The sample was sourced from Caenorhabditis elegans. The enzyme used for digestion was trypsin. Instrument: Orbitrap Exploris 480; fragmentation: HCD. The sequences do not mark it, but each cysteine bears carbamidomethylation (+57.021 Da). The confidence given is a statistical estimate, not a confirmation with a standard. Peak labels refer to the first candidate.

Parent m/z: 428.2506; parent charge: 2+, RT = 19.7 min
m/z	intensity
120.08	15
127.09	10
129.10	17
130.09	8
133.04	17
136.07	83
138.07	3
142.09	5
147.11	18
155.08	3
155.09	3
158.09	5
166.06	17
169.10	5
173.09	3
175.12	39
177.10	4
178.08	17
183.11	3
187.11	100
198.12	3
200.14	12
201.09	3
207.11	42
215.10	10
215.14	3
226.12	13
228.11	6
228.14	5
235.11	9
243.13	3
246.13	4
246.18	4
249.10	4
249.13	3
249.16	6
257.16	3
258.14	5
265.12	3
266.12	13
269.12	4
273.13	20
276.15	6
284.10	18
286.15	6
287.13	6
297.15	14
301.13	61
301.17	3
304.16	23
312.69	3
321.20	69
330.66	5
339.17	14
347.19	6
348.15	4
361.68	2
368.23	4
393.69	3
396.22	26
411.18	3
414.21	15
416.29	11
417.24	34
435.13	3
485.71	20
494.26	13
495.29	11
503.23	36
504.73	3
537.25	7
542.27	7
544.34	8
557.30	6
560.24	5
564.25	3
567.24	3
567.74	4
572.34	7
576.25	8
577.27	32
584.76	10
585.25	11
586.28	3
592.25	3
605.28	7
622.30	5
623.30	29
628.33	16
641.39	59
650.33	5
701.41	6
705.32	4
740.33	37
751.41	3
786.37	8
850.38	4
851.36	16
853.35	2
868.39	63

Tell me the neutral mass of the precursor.
Taking the proton mass 1.00728 off the m/z and then multiplying by 2 gives 854.487 Da.

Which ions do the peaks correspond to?
147.11 is y1, 246.18 is y2, 416.29 is y4, 544.34 is y5, 641.39 is y6, 321.20 is y6^2, 215.10 is b2, 129.10 is y1-H2O, 130.09 is y1-NH3, 312.69 is y6-NH3^2, 187.11 is a2, 297.15 is PQA internal, 396.22 is VPQA internal

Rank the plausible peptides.
DVPQAVVK
Confidence: probable

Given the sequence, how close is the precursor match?
+0.6 ppm, based on a calculated m/z of 428.2504.